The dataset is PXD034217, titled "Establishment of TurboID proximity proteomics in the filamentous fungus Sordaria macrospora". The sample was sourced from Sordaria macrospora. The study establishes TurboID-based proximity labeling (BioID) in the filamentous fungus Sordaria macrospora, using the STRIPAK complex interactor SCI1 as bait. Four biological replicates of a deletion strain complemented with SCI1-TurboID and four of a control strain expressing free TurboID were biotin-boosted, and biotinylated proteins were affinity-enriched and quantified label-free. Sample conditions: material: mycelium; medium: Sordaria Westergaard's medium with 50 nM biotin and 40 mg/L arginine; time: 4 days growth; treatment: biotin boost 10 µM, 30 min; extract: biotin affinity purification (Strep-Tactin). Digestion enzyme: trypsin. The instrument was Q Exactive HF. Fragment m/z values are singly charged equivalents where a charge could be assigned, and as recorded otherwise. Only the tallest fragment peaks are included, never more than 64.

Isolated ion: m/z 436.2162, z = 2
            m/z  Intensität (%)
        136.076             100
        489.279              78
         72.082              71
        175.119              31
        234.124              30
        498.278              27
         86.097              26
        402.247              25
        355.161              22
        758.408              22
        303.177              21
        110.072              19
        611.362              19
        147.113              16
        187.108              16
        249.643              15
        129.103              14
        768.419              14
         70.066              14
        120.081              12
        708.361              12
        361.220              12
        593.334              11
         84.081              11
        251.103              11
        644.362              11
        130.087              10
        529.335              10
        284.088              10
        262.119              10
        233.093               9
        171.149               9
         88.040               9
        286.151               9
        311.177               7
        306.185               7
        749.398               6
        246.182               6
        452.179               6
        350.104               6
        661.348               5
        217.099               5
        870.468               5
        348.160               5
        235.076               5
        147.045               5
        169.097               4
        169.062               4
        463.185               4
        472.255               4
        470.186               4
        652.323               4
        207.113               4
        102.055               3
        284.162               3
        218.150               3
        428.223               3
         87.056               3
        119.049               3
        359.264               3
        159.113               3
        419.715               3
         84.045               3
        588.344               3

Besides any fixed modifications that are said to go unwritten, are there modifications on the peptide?
Yes, the peptide bears cyclisation to pyroglutamate on the N-terminus.

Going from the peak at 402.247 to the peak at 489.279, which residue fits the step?
A gap of 87.032 fits serine (S), residue mass 87.032.

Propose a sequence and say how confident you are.
(-17.03)-QGDVSVQR
Confidence: secure

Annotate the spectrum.
489.28 -> y4, 72.08 -> imm. V, 175.12 -> y1, 402.25 -> y3, 303.18 -> y2, 284.09 -> b3, 88.04 -> imm. D, 286.15 -> y2-NH3, 452.18 -> b5-H2O, 169.06 -> b2, 472.26 -> y4-NH3, 470.19 -> b5, 84.05 -> a1, 588.34 -> y5